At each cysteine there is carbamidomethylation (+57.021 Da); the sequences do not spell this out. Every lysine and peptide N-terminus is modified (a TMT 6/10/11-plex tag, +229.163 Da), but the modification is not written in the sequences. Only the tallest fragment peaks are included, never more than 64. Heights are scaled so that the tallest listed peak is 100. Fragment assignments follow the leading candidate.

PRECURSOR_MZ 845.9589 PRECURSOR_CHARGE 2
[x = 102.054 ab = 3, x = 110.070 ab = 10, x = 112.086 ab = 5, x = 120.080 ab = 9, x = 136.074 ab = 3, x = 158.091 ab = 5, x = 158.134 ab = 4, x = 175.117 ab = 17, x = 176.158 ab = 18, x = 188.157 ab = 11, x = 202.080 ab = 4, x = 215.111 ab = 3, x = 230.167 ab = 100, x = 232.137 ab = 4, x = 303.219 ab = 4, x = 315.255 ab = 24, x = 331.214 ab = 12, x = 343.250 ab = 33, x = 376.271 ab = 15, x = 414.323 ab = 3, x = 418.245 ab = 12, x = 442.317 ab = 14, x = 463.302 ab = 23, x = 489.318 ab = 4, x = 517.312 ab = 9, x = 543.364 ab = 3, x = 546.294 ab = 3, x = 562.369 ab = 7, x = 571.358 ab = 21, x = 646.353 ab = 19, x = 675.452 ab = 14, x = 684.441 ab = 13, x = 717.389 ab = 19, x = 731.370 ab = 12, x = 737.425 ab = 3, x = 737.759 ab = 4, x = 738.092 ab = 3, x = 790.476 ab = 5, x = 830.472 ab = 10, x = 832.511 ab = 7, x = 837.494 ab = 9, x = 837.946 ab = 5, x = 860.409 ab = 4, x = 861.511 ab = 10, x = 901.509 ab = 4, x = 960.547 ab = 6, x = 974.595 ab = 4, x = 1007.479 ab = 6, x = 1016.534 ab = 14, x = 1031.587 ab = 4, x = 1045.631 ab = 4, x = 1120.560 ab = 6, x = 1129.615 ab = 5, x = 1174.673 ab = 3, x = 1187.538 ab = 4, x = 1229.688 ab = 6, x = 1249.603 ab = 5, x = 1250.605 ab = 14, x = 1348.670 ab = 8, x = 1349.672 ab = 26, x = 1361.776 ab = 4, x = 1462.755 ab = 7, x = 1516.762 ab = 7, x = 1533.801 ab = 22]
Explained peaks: 175.117 y1+, 232.137 y2+, 546.294 y5+, 731.370 y7+, 860.409 y8+, 1007.479 y9+, 1120.560 y10+, 1249.603 y11+, 1348.670 y12+, 343.250 b1+, 442.317 b2+, 571.358 b3+, 684.441 b4+, 960.547 b6+, 1031.587 b7+, 158.091 y1-NH3+, 215.111 y2-NH3+, 315.255 a1+, 414.323 a2+, 543.364 a3+, 102.054 imm. E, 112.086 imm. R-NH3, 120.080 imm. F, 230.167 intact tag
Best match: IVELFEANSNIGR
Probability correct: 90%
Molecular formula: C72[13C]4H124N19[15N]O23; Precursor error: -13.0 ppm; Share of listed intensity explained: 46%; Bonds covered: 10 of 12; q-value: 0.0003; Protein match: G-protein coupled receptors family 3 profile domain-containing protein (NEMVEDRAFT_v1g200922, A7RR90); Neutral mass: 1689.903 Da; Stretches of unproven order: S9-I11

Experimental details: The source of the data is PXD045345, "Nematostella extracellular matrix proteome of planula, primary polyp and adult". The sample material stems from Nematostella vectensis. Sample conditions: material: decellularized mesoglea (extracellular matrix). Proteins were digested with trypsin. Data acquired on Q Exactive.